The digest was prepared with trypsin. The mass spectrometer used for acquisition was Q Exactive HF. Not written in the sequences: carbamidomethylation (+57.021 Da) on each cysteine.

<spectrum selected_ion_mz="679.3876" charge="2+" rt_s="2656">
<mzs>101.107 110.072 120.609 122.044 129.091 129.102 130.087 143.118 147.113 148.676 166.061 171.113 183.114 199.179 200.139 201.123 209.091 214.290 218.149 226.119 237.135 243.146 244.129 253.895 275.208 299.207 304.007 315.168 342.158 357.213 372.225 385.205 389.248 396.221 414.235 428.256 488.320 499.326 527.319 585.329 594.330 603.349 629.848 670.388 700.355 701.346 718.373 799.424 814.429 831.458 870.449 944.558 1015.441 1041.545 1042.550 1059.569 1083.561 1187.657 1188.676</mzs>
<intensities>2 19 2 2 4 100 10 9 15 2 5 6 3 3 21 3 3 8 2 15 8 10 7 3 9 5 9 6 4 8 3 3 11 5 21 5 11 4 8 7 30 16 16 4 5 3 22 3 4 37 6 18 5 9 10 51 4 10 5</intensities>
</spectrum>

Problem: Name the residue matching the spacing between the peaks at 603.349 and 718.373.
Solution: Subtraction gives 115.024, which matches the residue mass of aspartate (D) (115.027).

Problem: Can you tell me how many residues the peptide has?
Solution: Residue count: 12.

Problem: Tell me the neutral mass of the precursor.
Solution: Neutral mass = 2 × (m/z − 1.00728) = 1356.761 Da.

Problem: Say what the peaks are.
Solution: 147.11 [y1+ +K]; 275.21 [y2+ +K]; 389.25 [y3+ +N]; 488.32 [y4+ +V]; 603.35 [y5+ +D]; 718.37 [y6+ +D]; 831.46 [y7+ +L]; 1059.57 [y9+ +DI]; 1187.66 [y10+ +K]; 594.33 [y10++]; 629.85 [y11++ +A]; 171.11 [b2+ +VA]; 299.21 [b3+ +K]; 414.24 [b4+ +D]; 527.32 [b5+ +I]; 870.45 [b8+ +LDD]; 1083.56 [b10+ +VN]; 129.10 [y1-H2O+]; 130.09 [y1-NH3+]; 372.23 [y3-NH3+]; 585.33 [y5-H2O+]; 700.36 [y6-H2O+]; 701.35 [y6-NH3+]; 814.43 [y7-NH3+]; 1041.55 [y9-H2O+]; 1042.55 [y9-NH3+]; 396.22 [b4-H2O+]; 143.12 [a2+]; 499.33 [a5+]; 670.39 [precursor-H2O++]; 200.14 [internal AK]; 243.15 [internal NK]; 244.13 [internal KD]; 315.17 [internal AKD]; 357.21 [internal KDI]; 101.11 [imm(K)]

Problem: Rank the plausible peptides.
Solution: VAKDILDDVNKK [confident, 99%]